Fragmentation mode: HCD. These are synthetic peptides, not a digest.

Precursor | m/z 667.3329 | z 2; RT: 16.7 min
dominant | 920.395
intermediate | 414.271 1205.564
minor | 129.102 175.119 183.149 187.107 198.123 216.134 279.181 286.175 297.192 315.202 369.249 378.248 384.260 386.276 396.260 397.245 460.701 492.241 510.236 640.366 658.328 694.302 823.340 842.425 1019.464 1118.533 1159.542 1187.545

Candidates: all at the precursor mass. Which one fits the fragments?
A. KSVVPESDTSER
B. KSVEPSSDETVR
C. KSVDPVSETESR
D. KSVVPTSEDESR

A
The matched b and y ions number 16 for A, 8 for B, 10 for C and 12 for D.

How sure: 0.99
Fragment assignments: y1+ at 175.12 | y4+ at 492.24 | y6+ at 694.30 | y7+ at 823.34 | y8+ at 920.40 | y8++ at 460.70 | y9+ at 1019.46 | y9++ at 510.24 | y10+ at 1118.53 | y11+ at 1205.56 | b2+ at 216.13 | b3+ at 315.20 | b4+ at 414.27 | b6+ at 640.37 | b8+ at 842.43 | b11+ at 1159.54 | y11-H2O+ at 1187.55 | b2-H2O+ at 198.12 | b3-H2O+ at 297.19 | b4-H2O+ at 396.26 | b4-NH3+ at 397.25 | a4+ at 386.28 | p-H2O++ at 658.33 | internal-SV at 187.11 | internal-SVV at 286.18